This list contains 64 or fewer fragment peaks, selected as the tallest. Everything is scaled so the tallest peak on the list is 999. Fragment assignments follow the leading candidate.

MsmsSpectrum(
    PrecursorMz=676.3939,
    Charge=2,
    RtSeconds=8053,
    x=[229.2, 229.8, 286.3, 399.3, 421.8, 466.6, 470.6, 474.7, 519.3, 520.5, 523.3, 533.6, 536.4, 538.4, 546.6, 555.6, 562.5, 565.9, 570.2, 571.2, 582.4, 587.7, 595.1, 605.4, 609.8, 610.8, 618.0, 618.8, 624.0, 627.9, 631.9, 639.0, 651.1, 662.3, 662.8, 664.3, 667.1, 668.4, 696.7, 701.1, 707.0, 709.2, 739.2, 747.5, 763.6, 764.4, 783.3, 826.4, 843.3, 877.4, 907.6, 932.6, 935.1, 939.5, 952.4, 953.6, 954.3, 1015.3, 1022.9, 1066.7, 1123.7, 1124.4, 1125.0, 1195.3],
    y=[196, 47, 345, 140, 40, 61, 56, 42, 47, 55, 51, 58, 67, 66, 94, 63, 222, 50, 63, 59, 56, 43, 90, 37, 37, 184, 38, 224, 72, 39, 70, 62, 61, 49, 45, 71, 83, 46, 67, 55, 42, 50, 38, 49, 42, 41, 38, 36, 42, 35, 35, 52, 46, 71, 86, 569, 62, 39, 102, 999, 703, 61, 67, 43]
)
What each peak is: 229.2 (y2); 286.3 (y3); 399.3 (y4); 932.6 (y9); 953.6 (b6); 1066.7 (b7); 1123.7 (b8); 668.4 (a3); 667.1 (p-H2O++)
Call: (+304.21)-DLYSGLIGPL
Confidence: secure, 99%
Mods: a TMTpro tag on the N-terminus
Molecular formula: C57[13C]7H103N11[15N]2O18
Theoretical neutral mass: 1350.7720 Da
Bond coverage: 4 of 9
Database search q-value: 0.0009
Organism: Mus musculus
Specificity: one end was not made by the enzyme

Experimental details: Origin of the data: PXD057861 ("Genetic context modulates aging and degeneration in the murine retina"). The sample material stems from Mus musculus. Sample conditions: material: retina; mixed conditions: nine mouse strains at 4, 12 and 18 months, both sexes, plus pooled carrier channel. Digestion enzyme: trypsin. Acquisition: CID on Orbitrap Eclipse. Fragment masses are of low resolution, good to about 0.5 m/z.